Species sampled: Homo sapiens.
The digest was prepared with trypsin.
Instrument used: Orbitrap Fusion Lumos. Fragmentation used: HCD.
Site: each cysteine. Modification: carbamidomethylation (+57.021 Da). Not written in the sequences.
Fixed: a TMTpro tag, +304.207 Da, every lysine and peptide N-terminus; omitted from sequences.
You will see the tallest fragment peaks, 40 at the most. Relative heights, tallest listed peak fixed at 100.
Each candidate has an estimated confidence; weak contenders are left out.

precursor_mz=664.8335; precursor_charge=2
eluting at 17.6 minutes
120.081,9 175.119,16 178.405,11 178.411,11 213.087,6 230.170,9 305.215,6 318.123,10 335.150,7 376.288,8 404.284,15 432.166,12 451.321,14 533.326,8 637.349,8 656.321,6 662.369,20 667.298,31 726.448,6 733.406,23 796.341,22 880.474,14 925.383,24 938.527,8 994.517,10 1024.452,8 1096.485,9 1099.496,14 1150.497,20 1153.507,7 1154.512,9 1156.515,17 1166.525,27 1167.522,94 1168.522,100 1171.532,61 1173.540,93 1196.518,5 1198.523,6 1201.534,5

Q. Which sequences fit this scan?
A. {"VEEAFNCR": "firm, 99%"}

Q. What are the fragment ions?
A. 667.298: y5, 925.383: y7, 733.406: b4, 796.341: y6, 662.369: b3, 175.119: y1, 404.284: b1, 880.474: b5, 432.166: y3-NH3, 994.517: b6, 318.123: y2-NH3, 120.081: immonium F, 533.326: b2, 376.288: a1, 335.150: y2, 305.215: tag ion, 656.321: prec-NH3(2+)

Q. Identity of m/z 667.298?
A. The identity of the m/z 667.298 peak is y5: the last 5 residues (AFNCR), charge 1+.

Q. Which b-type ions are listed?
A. b1, b2, b3, b4, b5 and b6.

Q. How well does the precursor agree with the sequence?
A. Error in ppm: +0.7 (calculated m/z 664.8330).